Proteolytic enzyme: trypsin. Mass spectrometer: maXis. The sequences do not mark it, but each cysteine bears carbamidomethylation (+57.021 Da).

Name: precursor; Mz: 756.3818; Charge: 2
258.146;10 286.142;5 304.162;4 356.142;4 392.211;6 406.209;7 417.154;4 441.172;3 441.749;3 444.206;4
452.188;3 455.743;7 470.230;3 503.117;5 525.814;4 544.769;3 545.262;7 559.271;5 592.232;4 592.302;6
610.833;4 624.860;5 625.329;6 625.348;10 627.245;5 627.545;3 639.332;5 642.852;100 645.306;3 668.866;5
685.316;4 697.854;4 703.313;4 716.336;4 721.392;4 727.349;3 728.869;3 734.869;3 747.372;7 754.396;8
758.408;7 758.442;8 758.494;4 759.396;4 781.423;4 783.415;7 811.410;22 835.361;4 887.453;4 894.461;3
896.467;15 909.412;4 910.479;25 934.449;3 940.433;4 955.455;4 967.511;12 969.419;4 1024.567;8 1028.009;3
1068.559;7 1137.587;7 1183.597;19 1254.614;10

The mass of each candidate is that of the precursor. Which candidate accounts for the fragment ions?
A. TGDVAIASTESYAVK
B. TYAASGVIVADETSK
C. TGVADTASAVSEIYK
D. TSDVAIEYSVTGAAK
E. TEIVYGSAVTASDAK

TGVADTASAVSEIYK, labeled C.

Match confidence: confident, 99%
Assigned peaks: y5 639.33; y8 896.47; y9 967.51; y10 1068.56; y11 1183.60; y11(2+) 592.30; y12 1254.61; b3 258.15; b5 444.21; b6 545.26; b8 703.31; b8-18 685.32; precursor-18(2+) 747.37; int. VAD 286.14